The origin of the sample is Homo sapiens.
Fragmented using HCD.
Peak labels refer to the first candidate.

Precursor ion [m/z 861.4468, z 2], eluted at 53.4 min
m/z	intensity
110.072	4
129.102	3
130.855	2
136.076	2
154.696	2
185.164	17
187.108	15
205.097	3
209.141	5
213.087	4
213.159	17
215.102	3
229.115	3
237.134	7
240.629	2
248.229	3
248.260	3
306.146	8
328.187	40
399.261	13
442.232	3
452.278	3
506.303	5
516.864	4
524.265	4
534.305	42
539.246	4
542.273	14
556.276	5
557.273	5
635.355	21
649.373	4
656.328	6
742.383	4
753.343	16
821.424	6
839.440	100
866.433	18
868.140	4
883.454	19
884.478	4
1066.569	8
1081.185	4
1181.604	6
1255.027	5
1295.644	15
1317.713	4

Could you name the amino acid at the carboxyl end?
Tryptophan, W.

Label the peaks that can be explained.
y1 +W at 205.097; y2 +T at 306.146; y4 +HV at 542.273; y6 +SI at 742.383; y7 +P at 839.440; y9 +NI at 1066.569; y10 +D at 1181.604; y11 +N at 1295.644; b2 +VL at 213.159; b3 +D at 328.187; b6 +VND at 656.328; b8 +NI at 883.454; y7-H2O at 821.424; b5-NH3 at 524.265; b7-NH3 at 753.343; b8-NH3 at 866.433; a2 at 185.164; internal DV-CO at 187.108; internal HV-CO at 209.141; internal DV at 215.102; internal HV at 237.134; internal LDVN at 442.232; internal PSIHV at 534.305; internal PSIHVT at 635.355; imm(H) at 110.072

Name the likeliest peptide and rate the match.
{"VLDVNDNIPSIHVTW": "secure, 99%"}

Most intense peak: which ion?
m/z 839.440 is y7: the last 7 residues (PSIHVTW), charge 1+.

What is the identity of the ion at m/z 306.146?
m/z: 306.146 | Ion: y2 | Description: the last 2 residues (TW), charge 1+

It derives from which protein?
Protocadherin-12 (PCDH12, Q9NPG4), residues 342 to 356.